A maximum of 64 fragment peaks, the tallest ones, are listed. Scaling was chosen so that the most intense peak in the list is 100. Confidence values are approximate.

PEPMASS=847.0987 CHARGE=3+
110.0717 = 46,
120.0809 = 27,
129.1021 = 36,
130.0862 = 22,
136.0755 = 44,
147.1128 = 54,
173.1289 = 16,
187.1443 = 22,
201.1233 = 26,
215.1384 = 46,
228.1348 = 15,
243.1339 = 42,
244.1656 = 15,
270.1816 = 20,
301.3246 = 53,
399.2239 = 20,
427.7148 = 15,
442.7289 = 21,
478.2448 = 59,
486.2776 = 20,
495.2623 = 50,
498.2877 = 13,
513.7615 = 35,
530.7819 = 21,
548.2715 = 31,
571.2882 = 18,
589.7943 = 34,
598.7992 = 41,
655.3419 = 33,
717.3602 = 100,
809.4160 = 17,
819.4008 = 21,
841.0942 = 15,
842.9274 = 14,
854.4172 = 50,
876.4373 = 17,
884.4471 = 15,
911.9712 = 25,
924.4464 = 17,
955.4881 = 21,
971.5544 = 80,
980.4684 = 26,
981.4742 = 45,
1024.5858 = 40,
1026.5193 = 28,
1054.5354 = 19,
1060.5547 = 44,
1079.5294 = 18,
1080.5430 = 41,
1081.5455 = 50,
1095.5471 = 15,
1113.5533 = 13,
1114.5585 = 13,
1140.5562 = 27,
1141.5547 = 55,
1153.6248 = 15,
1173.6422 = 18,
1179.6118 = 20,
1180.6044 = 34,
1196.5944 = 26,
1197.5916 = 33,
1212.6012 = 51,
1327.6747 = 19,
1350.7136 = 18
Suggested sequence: EVVRAAEEAASTLASSIHPEQCIK (prob. 0.90)
PTMs: none | Calculated monoisotopic mass: 2538.2748 Da | Share of listed intensity explained: 55% | Bond coverage: 11 of 23 | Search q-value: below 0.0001 | Source protein: CLIP-associating protein 1 (Clasp1, Q80TV8) | Protein positions: 1399-1422 | Species: Mus musculus | Observed mass: 2538.274 Da | Residues the ladder does not order: E1-E8, T12-L13, S16-I17, P19-C22
Labelled peaks: immonium H = 110.0717, y_1-H2O = 129.1021, y_1-NH3 = 130.0862, y_1 = 147.1128, int. TL-CO = 187.1443, a_2 = 201.1233, int. TL = 215.1384, y_7++ = 427.7148, b_8++ = 442.7289, b_9++ = 478.2448, b_10++ = 513.7615, b_11-H2O++ = 548.2715, y_10++ = 571.2882, b_12-H2O++ = 598.7992, b_13-H2O++ = 655.3419, y_6 = 717.3602, p-H2O+++ = 841.0942, y_7 = 854.4172, b_8 = 884.4471, b_18++ = 911.9712, b_9 = 955.4881, b_10 = 1026.5193, y_9 = 1054.5354, b_21-NH3++ = 1080.5430, b_11-H2O = 1095.5471, b_11 = 1113.5533, b_11 isotope = 1114.5585, b_22++ = 1140.5562, y_10 = 1141.5547, b_12-H2O = 1196.5944, b_12-NH3 = 1197.5916, y_11 = 1212.6012, b_13 = 1327.6747

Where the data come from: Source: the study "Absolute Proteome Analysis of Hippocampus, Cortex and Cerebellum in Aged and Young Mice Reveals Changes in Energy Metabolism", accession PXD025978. Biological source: Mus musculus. Sample conditions: strain: C57BL/10J; extract: SDS lysate, MED FASP LysC and trypsin digest. The peptides come from proteins digested with trypsin. Instrument = Q Exactive HF; fragmentation = HCD.